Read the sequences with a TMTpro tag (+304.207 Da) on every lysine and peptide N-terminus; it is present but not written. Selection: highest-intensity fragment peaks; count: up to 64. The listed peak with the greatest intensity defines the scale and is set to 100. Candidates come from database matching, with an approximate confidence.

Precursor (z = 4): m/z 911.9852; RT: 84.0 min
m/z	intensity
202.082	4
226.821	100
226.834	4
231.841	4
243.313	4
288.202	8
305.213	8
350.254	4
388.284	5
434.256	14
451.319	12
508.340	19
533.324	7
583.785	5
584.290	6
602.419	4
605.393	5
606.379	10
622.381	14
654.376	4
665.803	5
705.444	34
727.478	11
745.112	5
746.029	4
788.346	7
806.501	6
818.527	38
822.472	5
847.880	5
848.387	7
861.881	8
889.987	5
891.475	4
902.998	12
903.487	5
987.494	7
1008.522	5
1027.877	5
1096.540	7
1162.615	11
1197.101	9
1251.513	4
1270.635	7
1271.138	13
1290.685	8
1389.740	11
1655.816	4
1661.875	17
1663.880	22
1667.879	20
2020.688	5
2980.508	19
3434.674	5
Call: TTVVIPPQNDIDLHANDMNFVAIAENGK
Certainty: 90%
Calculated monoisotopic mass: 3643.9165 Da
Precursor mass error: -1.3 ppm
Matched intensity: 28%
Neutral mass: 3643.912 Da
Order not fixed by the main ion series: T1-V3, P6-N19, V21-E25
Fragment matches:
451.319 → y1 +K
508.340 → y2 +G
622.381 → y3 +N
606.379 → b3 +TTV
705.444 → b4 +V
818.527 → b5 +I
1197.101 → b19^2+
1270.635 → b20^2+ +F
305.213 → whole tag
1271.138 → b20^2+ M+1

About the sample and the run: Proteolysis: trypsin. The data come from Orbitrap Fusion Lumos.